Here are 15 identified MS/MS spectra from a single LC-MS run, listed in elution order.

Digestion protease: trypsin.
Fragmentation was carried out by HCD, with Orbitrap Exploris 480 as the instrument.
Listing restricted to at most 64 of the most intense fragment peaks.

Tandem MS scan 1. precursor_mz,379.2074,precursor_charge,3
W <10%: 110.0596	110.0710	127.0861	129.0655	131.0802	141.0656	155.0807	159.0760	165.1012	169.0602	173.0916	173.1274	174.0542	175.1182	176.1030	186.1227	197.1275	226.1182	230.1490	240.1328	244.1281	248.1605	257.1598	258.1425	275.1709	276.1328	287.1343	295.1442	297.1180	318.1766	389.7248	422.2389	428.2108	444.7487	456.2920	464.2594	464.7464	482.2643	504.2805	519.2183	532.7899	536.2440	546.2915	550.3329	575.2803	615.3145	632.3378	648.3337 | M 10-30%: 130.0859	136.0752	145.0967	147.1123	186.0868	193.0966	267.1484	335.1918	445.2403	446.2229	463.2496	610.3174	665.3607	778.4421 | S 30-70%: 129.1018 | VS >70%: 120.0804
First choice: ATGQIDKFQK
Assignment confidence: 0.99
Not ruled out: none close
Modified residues: none | Elemental formula: C50H82N14O16 | Intensity explained: 63% | Cleavages seen: 8 of 9 | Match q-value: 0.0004 | Measured neutral mass: 1134.600 Da
Labelled peaks: 147.1123 = y1; 275.1709 = y2; 422.2389 = y3; 550.3329 = y4; 665.3607 = y5; 778.4421 = y6; 389.7248 = y6^2; 482.2643 = y8^2; 532.7899 = y9^2; 173.0916 = b2; 129.1018 = y1-H2O; 130.0859 = y1-NH3; 257.1598 = y2-H2O; 258.1425 = y2-NH3; 648.3337 = y5-NH3; 444.7487 = y7-H2O^2; 445.2403 = y7-NH3^2; 155.0807 = b2-H2O; 145.0967 = a2; 131.0802 = int. TG-CO; 141.0656 = int. TG-H2O; 159.0760 = int. TG; 186.0868 = int. GQ; 244.1281 = int. DK; 276.1328 = int. FQ; 287.1343 = int. TGQ; 504.2805 = int. IDKF; 120.0804 = Imm-F

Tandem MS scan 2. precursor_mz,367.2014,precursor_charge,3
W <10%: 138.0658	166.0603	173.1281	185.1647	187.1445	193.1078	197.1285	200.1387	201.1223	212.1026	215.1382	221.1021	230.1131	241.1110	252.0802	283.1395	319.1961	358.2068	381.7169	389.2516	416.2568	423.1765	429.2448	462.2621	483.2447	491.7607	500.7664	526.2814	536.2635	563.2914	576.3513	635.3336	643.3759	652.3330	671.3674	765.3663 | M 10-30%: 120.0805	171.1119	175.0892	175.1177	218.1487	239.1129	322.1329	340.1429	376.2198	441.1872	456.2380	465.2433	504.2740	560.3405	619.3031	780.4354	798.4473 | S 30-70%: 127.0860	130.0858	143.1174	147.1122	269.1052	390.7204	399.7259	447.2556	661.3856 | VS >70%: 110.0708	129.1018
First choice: VAMHTIAGTAK
Assignment confidence: 0.99
Not ruled out: none close
Modified residues: none | Elemental formula: C47H82N14O14S | Intensity explained: 77% | Cleavages seen: 10 of 10 | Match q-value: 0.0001 | Measured neutral mass: 1098.582 Da
Labelled peaks: 147.1122 = y1; 218.1487 = y2; 319.1961 = y3; 376.2198 = y4; 447.2556 = y5; 560.3405 = y6; 661.3856 = y7; 798.4473 = y8; 399.7259 = y8^2; 465.2433 = y9^2; 500.7664 = y10^2; 171.1119 = b2; 129.1018 = y1-H2O; 130.0858 = y1-NH3; 200.1387 = y2-H2O; 201.1223 = y2-NH3; 358.2068 = y4-H2O; 429.2448 = y5-H2O; 643.3759 = y7-H2O; 780.4354 = y8-H2O; 390.7204 = y8-H2O^2; 456.2380 = y9-H2O^2; 491.7607 = y10-H2O^2; 635.3336 = b6-H2O; 143.1174 = a2; 187.1445 = int. TI-CO; 197.1285 = int. TI-H2O; 212.1026 = int. AGT-H2O; 215.1382 = int. TI; 221.1021 = int. HT-H2O; 230.1131 = int. AGT; 239.1129 = int. HT; 241.1110 = int. MH-CO; 269.1052 = int. MH; 340.1429 = int. AMH; 441.1872 = int. AMHT; 110.0708 = Imm-H

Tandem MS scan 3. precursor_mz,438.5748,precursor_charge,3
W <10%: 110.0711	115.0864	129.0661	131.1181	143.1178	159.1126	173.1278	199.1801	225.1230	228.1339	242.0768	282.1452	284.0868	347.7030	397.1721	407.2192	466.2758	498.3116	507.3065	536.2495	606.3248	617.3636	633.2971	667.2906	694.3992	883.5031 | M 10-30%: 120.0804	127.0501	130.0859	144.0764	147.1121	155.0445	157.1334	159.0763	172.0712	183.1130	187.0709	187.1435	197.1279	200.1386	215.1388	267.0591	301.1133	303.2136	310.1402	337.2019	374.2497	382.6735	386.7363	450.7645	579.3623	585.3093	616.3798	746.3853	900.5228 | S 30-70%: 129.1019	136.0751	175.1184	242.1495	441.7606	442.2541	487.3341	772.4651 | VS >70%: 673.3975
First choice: NGEIQVGEIAKR
Assignment confidence: 0.99
Not ruled out: none close
Modified residues: none | Elemental formula: C55H96N18O19 | Intensity explained: 60% | Cleavages seen: 10 of 11 | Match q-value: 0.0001 | Measured neutral mass: 1312.703 Da
Labelled peaks: 175.1184 = y1; 303.2136 = y2; 374.2497 = y3; 487.3341 = y4; 616.3798 = y5; 673.3975 = y6; 337.2019 = y6^2; 772.4651 = y7; 386.7363 = y7^2; 900.5228 = y8; 450.7645 = y8^2; 507.3065 = y9^2; 172.0712 = b2; 301.1133 = b3; 883.5031 = y8-NH3; 441.7606 = y8-H2O^2; 442.2541 = y8-NH3^2; 155.0445 = b2-NH3; 284.0868 = b3-NH3; 397.1721 = b4-NH3; 144.0764 = a2; 159.0763 = int. GE-CO; 187.0709 = int. GE; 200.1386 = int. AK; 228.1339 = int. QV; 242.1495 = int. IQ

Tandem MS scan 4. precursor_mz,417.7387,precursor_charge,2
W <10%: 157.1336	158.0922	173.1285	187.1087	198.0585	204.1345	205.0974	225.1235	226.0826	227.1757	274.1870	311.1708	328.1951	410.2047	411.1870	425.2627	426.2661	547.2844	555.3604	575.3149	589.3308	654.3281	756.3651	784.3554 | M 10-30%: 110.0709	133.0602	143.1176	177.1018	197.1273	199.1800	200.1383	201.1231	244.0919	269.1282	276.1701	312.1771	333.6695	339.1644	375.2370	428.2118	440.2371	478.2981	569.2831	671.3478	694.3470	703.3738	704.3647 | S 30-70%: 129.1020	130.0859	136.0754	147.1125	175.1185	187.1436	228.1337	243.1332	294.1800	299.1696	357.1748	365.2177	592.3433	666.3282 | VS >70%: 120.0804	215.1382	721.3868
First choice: IENIAFK
Assignment confidence: 0.98
Not ruled out: none close
Modified residues: none | Elemental formula: C39H63N9O11 | Intensity explained: 60% | Cleavages seen: 6 of 6 | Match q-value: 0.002 | Measured neutral mass: 833.463 Da
Labelled peaks: 147.1125 = y1; 294.1800 = y2; 365.2177 = y3; 478.2981 = y4; 592.3433 = y5; 721.3868 = y6; 243.1332 = b2; 357.1748 = b3; 129.1020 = y1-H2O; 130.0859 = y1-NH3; 276.1701 = y2-H2O; 575.3149 = y5-NH3; 703.3738 = y6-H2O; 704.3647 = y6-NH3; 225.1235 = b2-H2O; 339.1644 = b3-H2O; 215.1382 = a2; 200.1383 = int. NI-CO; 226.0826 = int. EN-H2O; 228.1337 = int. NI; 244.0919 = int. EN; 299.1696 = int. NIA; 428.2118 = int. ENIA; 120.0804 = Imm-F

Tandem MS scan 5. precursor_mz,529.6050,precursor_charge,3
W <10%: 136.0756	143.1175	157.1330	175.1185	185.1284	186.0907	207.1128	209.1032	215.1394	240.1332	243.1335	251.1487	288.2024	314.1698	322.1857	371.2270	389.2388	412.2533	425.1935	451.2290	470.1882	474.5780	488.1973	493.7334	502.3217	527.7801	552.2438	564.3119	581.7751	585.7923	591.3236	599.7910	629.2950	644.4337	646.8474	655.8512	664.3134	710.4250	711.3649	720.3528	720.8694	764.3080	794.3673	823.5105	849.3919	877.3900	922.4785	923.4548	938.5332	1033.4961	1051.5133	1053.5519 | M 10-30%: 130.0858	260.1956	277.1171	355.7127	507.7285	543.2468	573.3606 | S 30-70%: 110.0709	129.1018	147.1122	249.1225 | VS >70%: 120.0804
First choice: FEEKDDLHALEIK
Assignment confidence: 0.99
Not ruled out: none close
Modified residues: none | Elemental formula: C71H111N17O24 | Intensity explained: 82% | Cleavages seen: 11 of 12 | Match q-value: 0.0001 | Measured neutral mass: 1585.793 Da
Labelled peaks: 147.1122 = y1; 260.1956 = y2; 389.2388 = y3; 502.3217 = y4; 573.3606 = y5; 710.4250 = y6; 355.7127 = y6^2; 823.5105 = y7; 412.2533 = y7^2; 938.5332 = y8; 1053.5519 = y9; 591.3236 = y10^2; 655.8512 = y11^2; 277.1171 = b2; 764.3080 = b6; 877.3900 = b7; 507.7285 = b8^2; 543.2468 = b9^2; 599.7910 = b10^2; 664.3134 = b11^2; 129.1018 = y1-H2O; 130.0858 = y1-NH3; 371.2270 = y3-H2O; 646.8474 = y11-H2O^2; 711.3649 = y12-H2O^2; 249.1225 = a2; 849.3919 = a7; 157.1330 = int. AL-CO; 185.1284 = int. AL; 209.1032 = int. HA; 215.1394 = int. LE-CO; 243.1335 = int. LE; 251.1487 = int. LH; 314.1698 = int. ALE; 322.1857 = int. LHA; 451.2290 = int. HALE; 488.1973 = int. EKDD; 110.0709 = Imm-H; 120.0804 = Imm-F

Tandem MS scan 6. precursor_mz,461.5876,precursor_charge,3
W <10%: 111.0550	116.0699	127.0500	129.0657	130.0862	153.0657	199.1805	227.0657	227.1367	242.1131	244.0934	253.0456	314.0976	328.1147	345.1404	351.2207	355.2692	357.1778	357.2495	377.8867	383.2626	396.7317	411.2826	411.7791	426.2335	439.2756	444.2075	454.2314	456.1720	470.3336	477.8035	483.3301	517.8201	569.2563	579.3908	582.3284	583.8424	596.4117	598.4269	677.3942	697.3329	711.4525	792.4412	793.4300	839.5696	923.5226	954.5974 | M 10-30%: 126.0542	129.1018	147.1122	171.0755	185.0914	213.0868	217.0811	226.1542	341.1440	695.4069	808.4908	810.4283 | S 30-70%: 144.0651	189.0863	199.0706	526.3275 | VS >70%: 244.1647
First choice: DTDPDQIKLIPK
Assignment confidence: 0.99
Not ruled out: none close
Modified residues: none | Elemental formula: C61H103N15O21 | Intensity explained: 69% | Cleavages seen: 9 of 11 | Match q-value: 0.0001 | Measured neutral mass: 1381.741 Da
Labelled peaks: 147.1122 = y1; 244.1647 = y2; 357.2495 = y3; 470.3336 = y4; 598.4269 = y5; 839.5696 = y7; 954.5974 = y8; 477.8035 = y8^2; 526.3275 = y9^2; 351.2207 = y9^3; 583.8424 = y10^2; 217.0811 = b2; 129.1018 = y1-H2O; 130.0862 = y1-NH3; 226.1542 = y2-H2O; 227.1367 = y2-NH3; 411.7791 = y7-NH3^2; 517.8201 = y9-NH3^2; 199.0706 = b2-H2O; 314.0976 = b3-H2O; 189.0863 = a2; 185.0914 = int. DP-CO; 213.0868 = int. DP; 244.0934 = int. DQ; 328.1147 = int. DPD; 341.1440 = int. PDQ; 355.2692 = int. IKL; 357.1778 = int. DQI; 454.2314 = int. PDQI; 456.1720 = int. DPDQ; 483.3301 = int. QIKL; 695.4069 = int. PDQIKL

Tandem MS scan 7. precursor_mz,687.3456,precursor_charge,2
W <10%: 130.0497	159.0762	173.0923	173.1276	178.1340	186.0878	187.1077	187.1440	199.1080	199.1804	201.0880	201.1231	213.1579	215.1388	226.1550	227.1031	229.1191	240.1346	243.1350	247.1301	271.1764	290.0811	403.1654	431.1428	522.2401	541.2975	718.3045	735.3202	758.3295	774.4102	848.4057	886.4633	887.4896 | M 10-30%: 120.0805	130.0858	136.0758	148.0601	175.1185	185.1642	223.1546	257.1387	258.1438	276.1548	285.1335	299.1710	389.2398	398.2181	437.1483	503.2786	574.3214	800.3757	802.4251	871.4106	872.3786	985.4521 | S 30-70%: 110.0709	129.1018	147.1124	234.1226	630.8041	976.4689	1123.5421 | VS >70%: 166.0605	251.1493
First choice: IHFC[+71.0371]DIANIEK
Assignment confidence: 0.90
Not ruled out: none close
Measured neutral mass: 1372.677 Da
Labelled peaks: 147.1124 = y1; 276.1548 = y2; 389.2398 = y3; 503.2786 = y4; 574.3214 = y5; 802.4251 = y7; 976.4689 = y8; 1123.5421 = y9; 630.8041 = y10^2; 251.1493 = b2; 398.2181 = b3; 800.3757 = b6; 871.4106 = b7; 985.4521 = b8; 129.1018 = y1-H2O; 130.0858 = y1-NH3; 258.1438 = y2-H2O; 223.1546 = a2; 186.0878 = int. AN; 201.1231 = int. DI-CO; 215.1388 = int. IE-CO; 229.1191 = int. DI; 243.1350 = int. IE; 257.1387 = int. HF-CO; 285.1335 = int. HF; 290.0811 = int. C[+71.0371]D; 299.1710 = int. IAN; 403.1654 = int. C[+71.0371]DI; 437.1483 = int. FC[+71.0371]D; 110.0709 = Imm-H; 120.0805 = Imm-F

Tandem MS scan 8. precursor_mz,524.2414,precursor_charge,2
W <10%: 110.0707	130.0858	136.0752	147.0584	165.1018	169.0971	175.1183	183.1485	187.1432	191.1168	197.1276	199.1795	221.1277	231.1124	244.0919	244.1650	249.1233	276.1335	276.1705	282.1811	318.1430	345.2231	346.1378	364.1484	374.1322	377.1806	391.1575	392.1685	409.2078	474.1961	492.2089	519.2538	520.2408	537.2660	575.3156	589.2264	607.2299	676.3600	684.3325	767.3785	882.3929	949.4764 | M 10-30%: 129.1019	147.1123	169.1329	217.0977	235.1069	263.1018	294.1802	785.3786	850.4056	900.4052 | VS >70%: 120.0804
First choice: FDTFQDFK
Assignment confidence: 0.99
Not ruled out: none close
Modified residues: none | Elemental formula: C50H66N10O15 | Intensity explained: 76% | Cleavages seen: 7 of 7 | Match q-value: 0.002 | Measured neutral mass: 1046.468 Da
Labelled peaks: 147.1123 = y1; 294.1802 = y2; 409.2078 = y3; 537.2660 = y4; 684.3325 = y5; 785.3786 = y6; 900.4052 = y7; 263.1018 = b2; 364.1484 = b3; 129.1019 = y1-H2O; 130.0858 = y1-NH3; 276.1705 = y2-H2O; 519.2538 = y4-H2O; 520.2408 = y4-NH3; 882.3929 = y7-H2O; 346.1378 = b3-H2O; 235.1069 = a2; 221.1277 = int. TF-CO; 231.1124 = int. TF-H2O; 244.0919 = int. QD; 249.1233 = int. TF; 276.1335 = int. FQ; 377.1806 = int. TFQ; 391.1575 = int. FQD; 492.2089 = int. DTFQ; 120.0804 = Imm-F

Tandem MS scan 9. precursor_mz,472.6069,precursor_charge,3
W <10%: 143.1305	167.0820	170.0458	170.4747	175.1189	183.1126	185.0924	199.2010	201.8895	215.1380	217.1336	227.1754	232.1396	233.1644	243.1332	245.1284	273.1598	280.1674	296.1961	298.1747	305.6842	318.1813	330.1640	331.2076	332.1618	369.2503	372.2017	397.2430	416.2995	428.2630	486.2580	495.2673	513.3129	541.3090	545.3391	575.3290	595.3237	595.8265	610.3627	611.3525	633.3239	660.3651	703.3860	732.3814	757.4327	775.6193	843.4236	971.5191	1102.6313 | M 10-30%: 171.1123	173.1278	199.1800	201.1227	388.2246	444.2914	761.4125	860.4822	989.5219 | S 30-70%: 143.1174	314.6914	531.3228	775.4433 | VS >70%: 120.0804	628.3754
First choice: LLSIEVTDELRK
Assignment confidence: 0.90
Not ruled out: none close
Modified residues: none | Elemental formula: C62H110N16O21 | Intensity explained: 14% | Cleavages seen: 7 of 11 | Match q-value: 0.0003 | Measured neutral mass: 1414.799 Da
Labelled peaks: 416.2995 = y3; 545.3391 = y4; 660.3651 = y5; 761.4125 = y6; 860.4822 = y7; 989.5219 = y8; 495.2673 = y8^2; 595.3237 = y10^2; 227.1754 = b2; 372.2017 = y6-H2O^2; 971.5191 = y8-H2O; 486.2580 = y8-H2O^2; 296.1961 = b3-H2O; 199.1800 = a2; 595.8265 = y10^2 13C

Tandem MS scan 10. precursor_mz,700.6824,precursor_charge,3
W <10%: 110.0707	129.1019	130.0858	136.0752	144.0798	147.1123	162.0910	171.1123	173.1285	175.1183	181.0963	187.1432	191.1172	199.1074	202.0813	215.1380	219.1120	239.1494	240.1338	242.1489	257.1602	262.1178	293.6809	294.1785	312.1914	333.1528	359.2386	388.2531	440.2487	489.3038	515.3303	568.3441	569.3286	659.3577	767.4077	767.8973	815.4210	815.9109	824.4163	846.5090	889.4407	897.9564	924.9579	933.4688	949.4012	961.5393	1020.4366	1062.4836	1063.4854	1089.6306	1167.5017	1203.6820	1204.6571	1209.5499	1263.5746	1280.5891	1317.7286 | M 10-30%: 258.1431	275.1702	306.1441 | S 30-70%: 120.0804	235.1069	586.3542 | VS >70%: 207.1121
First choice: SFAFNSENNKDFLPTIQK
Assignment confidence: 0.99
Not ruled out: none close
Modified residues: none | Elemental formula: C95H142N24O30 | Intensity explained: 88% | Cleavages seen: 14 of 17 | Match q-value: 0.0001 | Measured neutral mass: 2099.025 Da
Labelled peaks: 147.1123 = y1; 275.1702 = y2; 388.2531 = y3; 489.3038 = y4; 586.3542 = y5; 293.6809 = y5^2; 846.5090 = y7; 961.5393 = y8; 1089.6306 = y9; 1203.6820 = y10; 1317.7286 = y11; 659.3577 = y11^2; 767.4077 = y13^2; 824.4163 = y14^2; 897.9564 = y15^2; 933.4688 = y16^2; 235.1069 = b2; 306.1441 = b3; 129.1019 = y1-H2O; 130.0858 = y1-NH3; 257.1602 = y2-H2O; 258.1431 = y2-NH3; 568.3441 = y5-H2O; 569.3286 = y5-NH3; 815.4210 = y14-H2O^2; 815.9109 = y14-NH3^2; 889.4407 = y15-NH3^2; 924.9579 = y16-NH3^2; 207.1121 = a2; 171.1123 = int. PT-CO; 181.0963 = int. PT-H2O; 187.1432 = int. TI-CO; 191.1172 = int. FA-CO; 199.1074 = int. PT; 202.0813 = int. NS; 215.1380 = int. TI; 219.1120 = int. FA; 242.1489 = int. IQ; 262.1178 = int. FN; 294.1785 = int. LPT-H2O; 312.1914 = int. LPT; 333.1528 = int. AFN; 440.2487 = int. PTIQ; 120.0804 = Imm-F

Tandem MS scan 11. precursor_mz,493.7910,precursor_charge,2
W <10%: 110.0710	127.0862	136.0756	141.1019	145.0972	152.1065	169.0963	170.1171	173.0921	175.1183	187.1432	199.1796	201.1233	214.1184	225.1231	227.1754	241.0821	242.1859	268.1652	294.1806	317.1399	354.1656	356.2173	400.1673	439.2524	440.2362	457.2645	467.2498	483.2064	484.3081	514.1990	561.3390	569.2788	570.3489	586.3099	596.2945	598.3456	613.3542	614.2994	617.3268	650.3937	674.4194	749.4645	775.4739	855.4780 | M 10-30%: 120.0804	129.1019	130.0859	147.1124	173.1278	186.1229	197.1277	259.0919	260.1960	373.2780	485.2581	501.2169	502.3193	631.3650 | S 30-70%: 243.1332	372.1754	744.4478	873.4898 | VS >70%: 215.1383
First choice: LELEEIIK
Assignment confidence: 0.98
Not ruled out: none close
Modified residues: none | Elemental formula: C45H79N9O15 | Intensity explained: 77% | Cleavages seen: 7 of 7 | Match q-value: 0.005 | Measured neutral mass: 985.567 Da
Labelled peaks: 147.1124 = y1; 260.1960 = y2; 373.2780 = y3; 502.3193 = y4; 631.3650 = y5; 744.4478 = y6; 873.4898 = y7; 243.1332 = b2; 356.2173 = b3; 485.2581 = b4; 614.2994 = b5; 129.1019 = y1-H2O; 130.0859 = y1-NH3; 242.1859 = y2-H2O; 484.3081 = y4-H2O; 613.3542 = y5-H2O; 855.4780 = y7-H2O; 225.1231 = b2-H2O; 467.2498 = b4-H2O; 596.2945 = b5-H2O; 215.1383 = a2; 457.2645 = a4; 586.3099 = a5; 199.1796 = int. II-CO; 227.1754 = int. II; 241.0821 = int. EE-H2O; 259.0919 = int. EE; 354.1656 = int. ELE-H2O; 372.1754 = int. ELE; 501.2169 = int. ELEE

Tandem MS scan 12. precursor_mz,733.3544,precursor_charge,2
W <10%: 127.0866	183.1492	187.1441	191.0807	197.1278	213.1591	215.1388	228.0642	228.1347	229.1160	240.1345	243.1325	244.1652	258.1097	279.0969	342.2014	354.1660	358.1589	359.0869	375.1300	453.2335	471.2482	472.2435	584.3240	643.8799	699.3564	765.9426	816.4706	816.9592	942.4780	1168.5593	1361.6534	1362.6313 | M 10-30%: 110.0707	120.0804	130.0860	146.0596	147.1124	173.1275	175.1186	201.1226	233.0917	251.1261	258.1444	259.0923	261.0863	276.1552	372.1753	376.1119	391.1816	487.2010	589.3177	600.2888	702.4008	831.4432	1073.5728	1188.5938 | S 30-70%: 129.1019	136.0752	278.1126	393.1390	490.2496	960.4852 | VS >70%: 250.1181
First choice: NYDIEELVVDEK
Assignment confidence: 0.99
Not ruled out: none close
Modified residues: none | Elemental formula: C64H100N14O25 | Intensity explained: 75% | Cleavages seen: 10 of 11 | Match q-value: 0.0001 | Measured neutral mass: 1464.694 Da
Labelled peaks: 147.1124 = y1; 276.1552 = y2; 391.1816 = y3; 490.2496 = y4; 589.3177 = y5; 702.4008 = y6; 831.4432 = y7; 960.4852 = y8; 1073.5728 = y9; 1188.5938 = y10; 278.1126 = b2; 393.1390 = b3; 129.1019 = y1-H2O; 130.0860 = y1-NH3; 258.1444 = y2-H2O; 472.2435 = y4-H2O; 942.4780 = y8-H2O; 261.0863 = b2-NH3; 375.1300 = b3-H2O; 376.1119 = b3-NH3; 250.1181 = a2; 201.1226 = int. DI-CO; 213.1591 = int. LV; 215.1388 = int. IE-CO; 229.1160 = int. DI; 243.1325 = int. IE; 259.0923 = int. EE; 279.0969 = int. YD; 342.2014 = int. ELV; 354.1660 = int. IEE-H2O; 358.1589 = int. DIE; 372.1753 = int. IEE; 487.2010 = int. DIEE; 136.0752 = Imm-Y

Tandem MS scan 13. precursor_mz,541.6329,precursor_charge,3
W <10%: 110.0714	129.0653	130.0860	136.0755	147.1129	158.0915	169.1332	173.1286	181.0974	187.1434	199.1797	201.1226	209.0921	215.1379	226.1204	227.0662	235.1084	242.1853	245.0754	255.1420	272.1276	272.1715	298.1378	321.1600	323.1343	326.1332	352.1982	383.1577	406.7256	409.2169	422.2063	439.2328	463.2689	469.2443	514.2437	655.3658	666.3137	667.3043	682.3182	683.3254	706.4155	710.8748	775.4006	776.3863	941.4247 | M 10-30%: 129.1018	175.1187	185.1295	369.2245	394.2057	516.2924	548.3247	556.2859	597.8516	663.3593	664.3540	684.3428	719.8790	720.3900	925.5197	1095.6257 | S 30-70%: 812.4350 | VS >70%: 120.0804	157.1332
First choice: ALEDVGLLKQFAYR
Assignment confidence: 0.99
Not ruled out: none close
Modified residues: none | Elemental formula: C75H119N19O21 | Intensity explained: 61% | Cleavages seen: 10 of 13 | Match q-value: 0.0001 | Measured neutral mass: 1621.877 Da
Labelled peaks: 175.1187 = y1; 409.2169 = y3; 556.2859 = y4; 684.3428 = y5; 812.4350 = y6; 406.7256 = y6^2; 925.5197 = y7; 463.2689 = y7^2; 1095.6257 = y9; 548.3247 = y9^2; 597.8516 = y10^2; 655.3658 = y11^2; 719.8790 = y12^2; 185.1295 = b2; 158.0915 = y1-NH3; 321.1600 = y2-NH3; 710.8748 = y12-H2O^2; 157.1332 = a2; 227.0662 = int. ED-H2O; 235.1084 = int. AY; 242.1853 = int. LK; 245.0754 = int. ED; 120.0804 = Imm-F; 136.0755 = Imm-Y
Apparently also in the isolation window: QPNVQDFQFFPPR (3+), giving 272.1715 = y2; 369.2245 = y3; 516.2924 = y4; 663.3593 = y5; 682.3182 = b6

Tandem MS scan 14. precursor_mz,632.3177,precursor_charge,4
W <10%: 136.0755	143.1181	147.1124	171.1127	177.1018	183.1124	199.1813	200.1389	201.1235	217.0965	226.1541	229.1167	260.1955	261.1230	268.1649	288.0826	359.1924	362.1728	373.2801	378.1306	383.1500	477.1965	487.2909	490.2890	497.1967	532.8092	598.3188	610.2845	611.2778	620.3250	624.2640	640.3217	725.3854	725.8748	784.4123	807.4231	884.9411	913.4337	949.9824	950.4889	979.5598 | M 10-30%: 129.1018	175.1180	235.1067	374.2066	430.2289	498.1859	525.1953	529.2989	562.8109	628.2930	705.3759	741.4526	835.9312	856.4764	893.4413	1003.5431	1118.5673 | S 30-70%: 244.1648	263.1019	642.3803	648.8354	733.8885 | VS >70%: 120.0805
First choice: QVGDDIIDGFGLGDVSHEVIRER
Assignment confidence: 0.90
Not ruled out: none close
Modified residues: none | Elemental formula: C108H172N32O38 | Intensity explained: 47% | Cleavages seen: 10 of 22 | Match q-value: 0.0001 | Measured neutral mass: 2525.242 Da
Labelled peaks: 175.1180 = y1; 562.8109 = y9^2; 620.3250 = y10^2; 648.8354 = y11^2; 705.3759 = y12^2; 733.8885 = y13^2; 807.4231 = y14^2; 835.9312 = y15^2; 893.4413 = y16^2; 949.9824 = y17^2; 628.2930 = b6; 913.4337 = b9; 640.3217 = y11-NH3^2; 884.9411 = y16-NH3^2; 497.1967 = b5-H2O; 498.1859 = b5-NH3; 610.2845 = b6-H2O; 200.1389 = a2; 143.1181 = int. GL-CO; 171.1127 = int. GL; 201.1235 = int. DI-CO; 229.1167 = int. DI; 288.0826 = int. GDD; 120.0805 = Imm-F; 950.4889 = y17^2 13C

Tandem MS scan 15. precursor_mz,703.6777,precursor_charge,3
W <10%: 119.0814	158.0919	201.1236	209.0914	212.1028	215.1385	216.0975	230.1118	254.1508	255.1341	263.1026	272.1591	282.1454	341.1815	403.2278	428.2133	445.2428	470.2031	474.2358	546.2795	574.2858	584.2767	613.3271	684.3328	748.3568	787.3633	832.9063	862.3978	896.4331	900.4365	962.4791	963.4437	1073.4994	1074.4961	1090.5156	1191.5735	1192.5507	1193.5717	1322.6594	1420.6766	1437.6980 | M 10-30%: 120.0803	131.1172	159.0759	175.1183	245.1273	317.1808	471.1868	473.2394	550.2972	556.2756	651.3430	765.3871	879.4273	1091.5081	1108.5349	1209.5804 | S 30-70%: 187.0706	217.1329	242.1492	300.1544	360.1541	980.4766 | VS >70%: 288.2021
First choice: DALQPFDLTQTNNTFDIR
Assignment confidence: 0.99
Not ruled out: none close
Modified residues: none | Elemental formula: C92H141N25O32 | Intensity explained: 85% | Cleavages seen: 15 of 17 | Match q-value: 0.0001 | Measured neutral mass: 2108.011 Da
Labelled peaks: 175.1183 = y1; 288.2021 = y2; 403.2278 = y3; 550.2972 = y4; 651.3430 = y5; 765.3871 = y6; 879.4273 = y7; 980.4766 = y8; 1108.5349 = y9; 1209.5804 = y10; 1322.6594 = y11; 1437.6980 = y12; 187.0706 = b2; 300.1544 = b3; 428.2133 = b4; 787.3633 = b7; 900.4365 = b8; 158.0919 = y1-NH3; 748.3568 = y6-NH3; 862.3978 = y7-NH3; 963.4437 = y8-NH3; 1090.5156 = y9-H2O; 1091.5081 = y9-NH3; 1191.5735 = y10-H2O; 1192.5507 = y10-NH3; 1420.6766 = y12-NH3; 896.4331 = y15-H2O^2; 282.1454 = b3-H2O; 159.0759 = a2; 272.1591 = a3; 212.1028 = int. TQ-H2O; 215.1385 = int. LT; 216.0975 = int. TN; 217.1329 = int. PF-CO; 230.1118 = int. TQ; 242.1492 = int. LQ; 245.1273 = int. PF; 263.1026 = int. FD; 360.1541 = int. PFD; 473.2394 = int. PFDL; 574.2858 = int. PFDLT; 120.0803 = Imm-F